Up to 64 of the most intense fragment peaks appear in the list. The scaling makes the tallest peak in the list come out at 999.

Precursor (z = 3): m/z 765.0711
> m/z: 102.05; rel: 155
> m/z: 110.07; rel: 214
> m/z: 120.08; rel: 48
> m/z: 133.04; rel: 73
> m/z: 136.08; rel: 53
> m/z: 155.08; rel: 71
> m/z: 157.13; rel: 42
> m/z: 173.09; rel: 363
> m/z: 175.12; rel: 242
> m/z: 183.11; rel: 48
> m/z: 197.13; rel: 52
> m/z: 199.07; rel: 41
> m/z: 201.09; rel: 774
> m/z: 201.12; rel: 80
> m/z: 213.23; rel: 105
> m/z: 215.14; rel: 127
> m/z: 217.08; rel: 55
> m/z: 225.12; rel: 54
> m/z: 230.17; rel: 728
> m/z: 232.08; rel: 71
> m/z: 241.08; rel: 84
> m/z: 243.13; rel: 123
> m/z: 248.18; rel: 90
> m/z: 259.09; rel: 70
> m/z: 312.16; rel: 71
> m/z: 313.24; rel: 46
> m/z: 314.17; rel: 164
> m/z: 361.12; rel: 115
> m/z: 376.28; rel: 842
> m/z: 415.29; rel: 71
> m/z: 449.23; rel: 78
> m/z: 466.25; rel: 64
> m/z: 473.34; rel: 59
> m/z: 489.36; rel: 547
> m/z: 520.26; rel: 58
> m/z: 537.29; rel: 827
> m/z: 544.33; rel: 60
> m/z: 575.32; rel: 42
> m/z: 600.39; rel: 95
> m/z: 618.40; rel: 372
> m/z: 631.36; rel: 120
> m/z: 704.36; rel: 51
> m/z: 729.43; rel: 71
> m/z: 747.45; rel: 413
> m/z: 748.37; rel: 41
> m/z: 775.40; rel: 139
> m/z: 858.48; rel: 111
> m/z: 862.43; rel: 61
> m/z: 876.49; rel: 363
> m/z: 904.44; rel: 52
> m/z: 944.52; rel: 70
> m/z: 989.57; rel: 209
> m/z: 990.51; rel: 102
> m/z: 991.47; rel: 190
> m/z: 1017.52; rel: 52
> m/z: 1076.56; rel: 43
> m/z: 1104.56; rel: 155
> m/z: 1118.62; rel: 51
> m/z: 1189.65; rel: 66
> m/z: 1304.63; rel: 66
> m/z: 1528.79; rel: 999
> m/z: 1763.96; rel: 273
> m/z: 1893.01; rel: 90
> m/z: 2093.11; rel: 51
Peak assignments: y1 +K[+229.1629] (376.28), y2 +L (489.36), y3 +E (618.40), y4 +E (747.45), y5 +E (876.49), y6 +L (989.57), y7 +E (1118.62), y8 +A (1189.65), y11 +GK[+229.1629]C[+57.0215] (1763.96), y12 +E (1893.01), y13 2+ +S (990.51), y14 +L (2093.11), b2 +AE (201.09), b3 +L (314.17), b7 (944.52), b8 +C[+57.0215] (1104.56), b10 +AE (1304.63), y3-H2O (600.39), y4-H2O (729.43), y5-H2O (858.48), a2 (173.09), a8 (1076.56), int(LS-H2O) (183.11), int(SE-H2O) (199.07), int(LS) (201.12), int(EL-CO) (215.14), int(SE) (217.08), int(EL-H2O) (225.12), int(C[+57.0215]A) (232.08), int(EE-H2O) (241.08), int(EL) (243.13), int(EE) (259.09), int(C[+57.0215]AE) (361.12), int(GK[+229.1629]) (415.29), int(EGK[+229.1629]) (544.33), int(GK[+229.1629]C[+57.0215]) (575.32), int(SEGK[+229.1629]) (631.36), int(EGK[+229.1629]C[+57.0215]) (704.36), imm E (102.05), imm C(cam) (133.04), whole tag (230.17)
Best match: AELSEGK[+229.1629]C[+57.0215]AELEEELK[+229.1629]
Confidence: high, 99%
Close rivals: n/a
Chemical formula: C92[13C]8H167N21[15N]2O35S
Monoisotopic mass: 2292.1925 Da
Mass error: -0.4 ppm
Cleavages seen: 13 of 15
Species: Homo sapiens
Observed mass: 2292.191 Da

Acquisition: The biological source of the sample is Homo sapiens. Sample conditions: material: esophageal biopsy; multiplexed: Barrett's esophagus, paired adjacent normal and non-Barrett's control biopsies. enzyme=trypsin. Measurements were performed with Q Exactive HF-X as the instrument. Fragments with a clear isotope pattern were recalculated as singly charged ions.